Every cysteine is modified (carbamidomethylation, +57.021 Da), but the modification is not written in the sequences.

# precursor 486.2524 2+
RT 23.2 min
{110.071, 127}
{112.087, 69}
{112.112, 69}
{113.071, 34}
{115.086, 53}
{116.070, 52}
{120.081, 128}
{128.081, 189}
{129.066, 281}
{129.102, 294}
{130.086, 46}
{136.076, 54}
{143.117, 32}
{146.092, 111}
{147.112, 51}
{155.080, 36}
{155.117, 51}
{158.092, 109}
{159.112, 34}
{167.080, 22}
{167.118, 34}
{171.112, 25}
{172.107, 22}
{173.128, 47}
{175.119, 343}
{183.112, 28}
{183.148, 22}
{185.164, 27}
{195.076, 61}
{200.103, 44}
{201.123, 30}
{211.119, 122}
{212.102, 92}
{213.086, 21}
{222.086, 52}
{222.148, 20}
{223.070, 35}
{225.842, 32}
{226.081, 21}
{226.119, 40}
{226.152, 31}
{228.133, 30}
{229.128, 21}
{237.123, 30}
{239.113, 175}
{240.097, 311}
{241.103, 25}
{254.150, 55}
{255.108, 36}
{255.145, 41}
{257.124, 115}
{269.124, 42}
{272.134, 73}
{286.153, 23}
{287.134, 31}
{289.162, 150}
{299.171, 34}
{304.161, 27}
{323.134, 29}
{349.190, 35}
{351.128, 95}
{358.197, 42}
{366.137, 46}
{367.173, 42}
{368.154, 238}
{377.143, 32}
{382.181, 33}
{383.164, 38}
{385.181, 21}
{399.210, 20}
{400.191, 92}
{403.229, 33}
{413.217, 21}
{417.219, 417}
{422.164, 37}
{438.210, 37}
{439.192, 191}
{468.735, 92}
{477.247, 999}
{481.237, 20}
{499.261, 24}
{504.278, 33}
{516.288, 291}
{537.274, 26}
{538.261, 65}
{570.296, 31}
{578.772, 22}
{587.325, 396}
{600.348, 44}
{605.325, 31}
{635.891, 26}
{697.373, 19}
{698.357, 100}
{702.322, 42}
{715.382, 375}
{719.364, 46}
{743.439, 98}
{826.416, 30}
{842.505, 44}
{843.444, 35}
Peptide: QQQAVQNR
How sure: 0.99
Runners-up: none close
Modified residues: none
Elemental formula: C38H66N16O14
Precursor error: -4.3 ppm
Share of listed intensity explained: 59%
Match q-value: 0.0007
From protein: SWI/SNF-related matrix-associated actin-dependent regulator of chromatin subfamily D member 1 (SMARCD1, Q96GM5)
Organism: Homo sapiens
Neutral mass: 970.490 Da
What each peak is:
parent-H2O++	477.247
y3	417.219
y5	587.325
y6	715.382
y1	175.119
b2-NH3	240.097
y4	516.288
b3-NH3	368.154
b4-NH3	439.192
b2-H2O	239.113
y2	289.162
b2	257.124
y1-NH3	158.092
y6-NH3	698.357
y3-NH3	400.191
y2-NH3	272.134
R-NH3 immonium	112.087
b5-NH3	538.261
int QA	200.103
y6++	358.197
b3-H2O	367.173
b4-H2O	438.210
y7	843.444
int QAV	299.171
int AV-CO	143.117
y5-NH3	570.296
y7-NH3	826.416
int VQ	228.133
b5-H2O	537.274
int AV	171.112
y4-NH3	499.261
int QA-CO	172.107
a2	229.128
b3	385.181
int AVQN	413.217
y3-H2O	399.210

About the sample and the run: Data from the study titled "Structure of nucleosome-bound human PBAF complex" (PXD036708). The sample material stems from Homo sapiens. Sample details: strain: Expi293F; material: purified recombinant PBAF complex bound to acetylated nucleosome; treatment: DSS cross-linking with ADP-BeF3. Digestion enzyme: trypsin. Instrument: Q Exactive, HCD.